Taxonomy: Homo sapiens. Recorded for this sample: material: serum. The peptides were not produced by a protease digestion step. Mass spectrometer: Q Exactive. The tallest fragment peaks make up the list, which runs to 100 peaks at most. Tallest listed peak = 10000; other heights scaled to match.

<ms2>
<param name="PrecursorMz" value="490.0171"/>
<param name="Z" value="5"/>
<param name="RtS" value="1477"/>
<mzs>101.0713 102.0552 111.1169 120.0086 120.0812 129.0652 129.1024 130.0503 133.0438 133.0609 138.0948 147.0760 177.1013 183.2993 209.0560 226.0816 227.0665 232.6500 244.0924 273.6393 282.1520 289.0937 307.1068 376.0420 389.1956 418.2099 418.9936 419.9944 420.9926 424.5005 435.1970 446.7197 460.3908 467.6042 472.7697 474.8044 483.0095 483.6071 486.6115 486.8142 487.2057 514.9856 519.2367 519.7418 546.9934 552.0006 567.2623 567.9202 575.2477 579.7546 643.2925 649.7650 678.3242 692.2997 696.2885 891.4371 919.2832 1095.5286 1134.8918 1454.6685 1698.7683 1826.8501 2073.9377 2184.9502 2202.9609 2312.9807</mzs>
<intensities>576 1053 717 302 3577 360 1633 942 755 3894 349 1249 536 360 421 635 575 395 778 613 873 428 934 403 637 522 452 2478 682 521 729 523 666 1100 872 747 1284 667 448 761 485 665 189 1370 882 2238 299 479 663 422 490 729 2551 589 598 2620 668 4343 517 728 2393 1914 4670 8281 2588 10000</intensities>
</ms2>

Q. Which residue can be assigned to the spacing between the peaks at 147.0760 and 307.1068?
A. A difference of 160.0308 is observed; it matches cysteine (C) with carbamidomethylation, residue mass 160.0306.

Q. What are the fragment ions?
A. y1 at 147.0760 | y2 at 307.1068 | y3 at 435.1970 | y4++ at 282.1520 | y5 at 678.3242 | y6++ at 389.1956 | y7 at 891.4371 | y9 at 1095.5286 | y14 at 1698.7683 | y15 at 1826.8501 | y17 at 2073.9377 | y18 at 2202.9609 | b2 at 244.0924 | y1-H2O at 129.0652 | y1-NH3 at 130.0503 | y2-H2O at 289.0937 | y4-NH3++ at 273.6393 | y18-H2O at 2184.9502 | y19-H2O at 2312.9807 | b2-H2O at 226.0816 | b2-NH3 at 227.0665 | precursor-NH3^5 at 486.6115 | internal-GFNV at 418.2099 | imm. Q at 101.0713 | imm. E at 102.0552 | imm. F at 120.0812 | imm. C(cam) at 133.0438 | precursor-NH3^5 isotope at 486.8142

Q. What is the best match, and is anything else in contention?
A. DQESC[Carbamidomethyl]KGRC[Carbamidomethyl]TEGFNVDKKC[Carbamidomethyl]Q
Probability correct: 99%

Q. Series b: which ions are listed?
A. b2.

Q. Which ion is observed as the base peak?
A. The peak at m/z 2312.9807 is assigned to y19-H2O, which represents the last 19 residues (QESCKGRCTEGFNVDKKCQ), charge 1+ after loss of water.